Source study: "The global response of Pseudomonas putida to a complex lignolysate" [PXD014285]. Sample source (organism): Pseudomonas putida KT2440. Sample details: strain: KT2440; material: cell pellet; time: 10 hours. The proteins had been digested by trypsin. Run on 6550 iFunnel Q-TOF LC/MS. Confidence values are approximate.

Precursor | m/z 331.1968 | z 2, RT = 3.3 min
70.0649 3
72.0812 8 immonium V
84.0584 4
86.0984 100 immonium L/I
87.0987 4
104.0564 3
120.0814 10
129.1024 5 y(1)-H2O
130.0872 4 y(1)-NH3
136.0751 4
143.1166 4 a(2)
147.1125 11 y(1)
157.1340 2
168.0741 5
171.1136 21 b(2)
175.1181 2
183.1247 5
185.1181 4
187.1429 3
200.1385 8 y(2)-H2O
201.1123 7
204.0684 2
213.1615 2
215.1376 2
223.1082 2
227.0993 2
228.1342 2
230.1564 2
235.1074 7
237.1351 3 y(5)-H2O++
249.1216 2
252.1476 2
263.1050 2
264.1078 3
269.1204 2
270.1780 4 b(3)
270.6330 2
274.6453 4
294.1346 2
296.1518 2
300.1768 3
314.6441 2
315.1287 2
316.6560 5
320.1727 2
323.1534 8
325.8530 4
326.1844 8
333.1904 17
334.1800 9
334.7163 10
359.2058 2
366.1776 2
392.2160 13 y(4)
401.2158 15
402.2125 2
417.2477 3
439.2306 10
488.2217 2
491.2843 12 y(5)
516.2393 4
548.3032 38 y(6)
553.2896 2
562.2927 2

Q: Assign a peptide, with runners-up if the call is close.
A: LGVSSAK, high

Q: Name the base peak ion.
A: m/z 86.0984 is immonium L/I: the immonium ion of leucine or isoleucine.

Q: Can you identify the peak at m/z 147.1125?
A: The ion y(1) accounts for m/z 147.1125: the last residue (K), charge 1+.

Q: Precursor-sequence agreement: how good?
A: The calculated m/z is 331.1976, so the error is -2.4 ppm.